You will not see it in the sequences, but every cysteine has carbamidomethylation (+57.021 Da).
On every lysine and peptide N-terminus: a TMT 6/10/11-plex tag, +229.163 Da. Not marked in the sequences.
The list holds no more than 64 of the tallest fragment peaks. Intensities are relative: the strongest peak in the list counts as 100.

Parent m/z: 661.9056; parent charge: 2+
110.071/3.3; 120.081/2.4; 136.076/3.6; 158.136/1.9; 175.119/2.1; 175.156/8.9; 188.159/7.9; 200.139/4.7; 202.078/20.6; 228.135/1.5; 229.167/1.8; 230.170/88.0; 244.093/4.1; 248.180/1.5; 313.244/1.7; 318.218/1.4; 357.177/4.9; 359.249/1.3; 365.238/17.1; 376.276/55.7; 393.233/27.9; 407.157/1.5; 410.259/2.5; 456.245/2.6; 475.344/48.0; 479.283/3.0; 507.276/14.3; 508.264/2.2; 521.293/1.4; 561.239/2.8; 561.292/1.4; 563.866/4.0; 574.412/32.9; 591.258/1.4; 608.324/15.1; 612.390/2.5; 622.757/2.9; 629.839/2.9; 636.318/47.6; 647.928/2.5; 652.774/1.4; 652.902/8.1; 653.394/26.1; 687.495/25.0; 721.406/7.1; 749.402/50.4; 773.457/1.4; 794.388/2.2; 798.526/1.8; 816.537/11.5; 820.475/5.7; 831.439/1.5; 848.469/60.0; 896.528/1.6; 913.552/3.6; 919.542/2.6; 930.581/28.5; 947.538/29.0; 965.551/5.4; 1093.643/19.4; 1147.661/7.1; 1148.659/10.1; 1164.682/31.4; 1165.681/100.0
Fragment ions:
immonium Y: 136.076
cleaved tag: 230.170
internal-NE: 244.093
internal-NEL: 357.177
y(1)-NH3: 359.249
a(1): 365.238
y(1): 376.276
b(1): 393.233
internal-NELV: 456.245
y(2): 475.344
a(2): 479.283
b(2): 507.276
y(3): 574.412
a(3): 608.324
b(3): 636.318
precursor-H2O^2: 652.902
precursor-NH3^2: 653.394
y(4): 687.495
a(4): 721.406
b(4): 749.402
y(5)-H2O: 798.526
y(5): 816.537
a(5): 820.475
b(5)-NH3: 831.439
b(5): 848.469
y(6)-NH3: 913.552
a(6): 919.542
y(6): 930.581
b(6): 947.538
Likeliest peptide: YNELVVK (0.99)
Formula: C56[13C]8H105N11[15N]2O16
Calculated monoisotopic mass: 1321.8011 Da
Precursor error: -3.4 ppm
Matched intensity: 70%
Bonds covered: 6 of 6
Observed mass: 1321.797 Da
Cleavage: one end was not made by the enzyme
Order not shown by the fragments: none

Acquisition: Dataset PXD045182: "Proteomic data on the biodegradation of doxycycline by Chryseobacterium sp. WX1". The sample was obtained from Chryseobacterium sp. P567. The proteins underwent trypsin digestion. Acquired on Orbitrap Exploris 480 with HCD.